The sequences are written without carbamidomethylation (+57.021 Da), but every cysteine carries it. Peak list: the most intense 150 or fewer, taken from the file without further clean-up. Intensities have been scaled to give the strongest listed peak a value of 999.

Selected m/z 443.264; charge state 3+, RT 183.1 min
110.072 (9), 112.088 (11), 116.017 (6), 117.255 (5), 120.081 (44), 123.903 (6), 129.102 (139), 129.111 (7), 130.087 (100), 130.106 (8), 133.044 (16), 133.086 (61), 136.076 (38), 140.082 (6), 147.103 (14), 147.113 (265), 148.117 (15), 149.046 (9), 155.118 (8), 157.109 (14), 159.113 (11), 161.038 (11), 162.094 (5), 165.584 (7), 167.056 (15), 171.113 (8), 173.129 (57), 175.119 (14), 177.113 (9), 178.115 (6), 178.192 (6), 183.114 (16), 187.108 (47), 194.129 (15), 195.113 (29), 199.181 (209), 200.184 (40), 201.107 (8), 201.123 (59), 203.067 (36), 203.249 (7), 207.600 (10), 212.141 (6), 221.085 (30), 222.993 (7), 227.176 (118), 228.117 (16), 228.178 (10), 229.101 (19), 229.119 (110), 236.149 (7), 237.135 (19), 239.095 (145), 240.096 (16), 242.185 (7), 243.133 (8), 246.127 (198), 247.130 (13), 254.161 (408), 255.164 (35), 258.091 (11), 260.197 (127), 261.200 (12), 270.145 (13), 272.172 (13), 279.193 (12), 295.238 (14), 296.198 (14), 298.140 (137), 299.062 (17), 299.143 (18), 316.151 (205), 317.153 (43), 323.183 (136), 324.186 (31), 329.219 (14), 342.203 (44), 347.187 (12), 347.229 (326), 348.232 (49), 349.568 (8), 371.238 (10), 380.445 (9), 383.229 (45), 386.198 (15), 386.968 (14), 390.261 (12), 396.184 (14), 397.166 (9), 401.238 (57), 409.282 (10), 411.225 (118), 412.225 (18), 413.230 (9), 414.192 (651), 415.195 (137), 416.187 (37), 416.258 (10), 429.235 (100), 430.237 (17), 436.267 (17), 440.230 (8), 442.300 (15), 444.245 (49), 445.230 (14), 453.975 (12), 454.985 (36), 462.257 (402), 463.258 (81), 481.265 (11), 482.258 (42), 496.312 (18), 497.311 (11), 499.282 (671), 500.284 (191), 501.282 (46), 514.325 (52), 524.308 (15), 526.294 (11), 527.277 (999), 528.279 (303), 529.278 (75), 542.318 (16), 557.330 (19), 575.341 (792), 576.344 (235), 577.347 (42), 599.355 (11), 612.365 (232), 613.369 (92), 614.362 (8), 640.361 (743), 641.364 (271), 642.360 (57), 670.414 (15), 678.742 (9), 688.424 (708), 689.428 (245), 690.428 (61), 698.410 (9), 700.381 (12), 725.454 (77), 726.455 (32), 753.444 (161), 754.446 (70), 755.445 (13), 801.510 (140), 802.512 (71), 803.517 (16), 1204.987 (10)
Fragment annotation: 147.113 y1, 260.197 y2, 347.229 y3, 462.257 y4, 575.341 y5, 688.424 y6, 801.510 y7, 254.161 b2, 414.192 b3, 207.600 b3^2+, 527.277 b4, 640.361 b5, 753.444 b6, 129.102 y1-18, 130.087 y1-17, 242.185 y2-18, 329.219 y3-18, 444.245 y4-18, 445.230 y4-17, 557.330 y5-18, 670.414 y6-18, 236.149 b2-18, 237.135 b2-17, 396.184 b3-18, 397.166 b3-17, 129.111 a1, 386.198 a3, 499.282 a4, 612.365 a5, 725.454 a6, 173.129 internal SL-28, 183.114 internal SL-18, 199.181 internal IL-28, 201.123 internal SL, 203.067 internal DS, 227.176 internal IL, 229.119 internal LD, 258.091 internal PC, 298.140 internal LDS-18, 316.151 internal LDS, 342.203 internal ILD, 429.235 internal ILDS, 112.088 immonium R-17, 133.044 immonium C(cam), 130.106 y1-18 13C, 148.117 y1 13C, 200.184 internal IL-28 13C, 228.178 internal IL 13C, 255.164 b2 13C, 261.200 y2 13C, 299.143 internal LDS-18 13C, 317.153 internal LDS 13C, 348.232 y3 13C, 415.195 b3 13C, 430.237 internal ILDS 13C, 463.258 y4 13C, 500.284 a4 13C, 528.279 b4 13C, 529.278 b4 13C2, 576.344 y5 13C, 577.347 y5 13C2, 613.369 a5 13C, 641.364 b5 13C, 689.428 y6 13C, 690.428 y6 13C2, 726.455 a6 13C, 754.446 b6 13C, 755.445 b6 13C2, 802.512 y7 13C, 803.517 y7 13C2
Interpretation: RPCILILDSLK, 99%
Modifications: only the fixed ones
Formula: C59H106N16O16S
Backbone bonds with an ion: 9 of 10
Protein match: Sentrin-specific protease 7 (SENP7, Q9BQF6)
Precursor neutral mass: 1326.770 Da

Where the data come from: Organism of origin: Homo sapiens. Sample details: strain: HEK293T; material: cells; method: Q Exactive, data-dependent MS/MS. Cleavage enzyme: trypsin. For these spectra the fragmentation method was HCD.